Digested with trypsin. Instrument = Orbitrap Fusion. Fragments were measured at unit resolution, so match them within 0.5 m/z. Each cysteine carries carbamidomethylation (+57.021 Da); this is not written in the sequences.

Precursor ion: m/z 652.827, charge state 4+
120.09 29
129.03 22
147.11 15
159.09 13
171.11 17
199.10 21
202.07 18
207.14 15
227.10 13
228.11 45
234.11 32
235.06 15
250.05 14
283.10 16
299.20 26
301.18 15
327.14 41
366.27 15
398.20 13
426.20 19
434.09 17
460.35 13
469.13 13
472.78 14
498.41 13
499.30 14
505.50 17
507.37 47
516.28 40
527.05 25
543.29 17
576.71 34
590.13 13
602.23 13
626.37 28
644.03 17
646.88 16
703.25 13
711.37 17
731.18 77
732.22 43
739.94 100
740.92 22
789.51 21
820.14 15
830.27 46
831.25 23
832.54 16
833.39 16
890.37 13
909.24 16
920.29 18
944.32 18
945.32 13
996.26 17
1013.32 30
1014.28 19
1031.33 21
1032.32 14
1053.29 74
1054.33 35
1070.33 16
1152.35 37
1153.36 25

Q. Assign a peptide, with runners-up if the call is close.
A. NYRPAEVNSVGGLVVGSTDESKDSK [confident]

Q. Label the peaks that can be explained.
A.
y1	147.11
y2	234.11
a2	250.05
b6^2+	366.27
b3	434.09
b8^2+	472.78
b9^2+	516.28
y11^2+	576.71
b5	602.23
y12^2+	626.37
a6	703.25
y14^2+	711.37
b6	731.18
b6 13C	732.22
y15^2+	739.94
y16^2+	789.51
b7	830.27
b7 13C	831.25
y18^2+	890.37
y8	909.24
b8	944.32
b8 13C	945.32
y9	996.26
b9-18	1013.32
b9	1031.33
b9 13C	1032.32
y10	1053.29
y10 13C	1054.33
y11	1152.35
y11 13C	1153.36

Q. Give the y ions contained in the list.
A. y1, y2, y8, y9, y10, y11, y12, y14, y15, y16 and y18.

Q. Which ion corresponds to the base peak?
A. m/z 739.94 is identified as y15^2+, representing the last 15 residues (GGLVVGSTDESKDSK), charge 2+.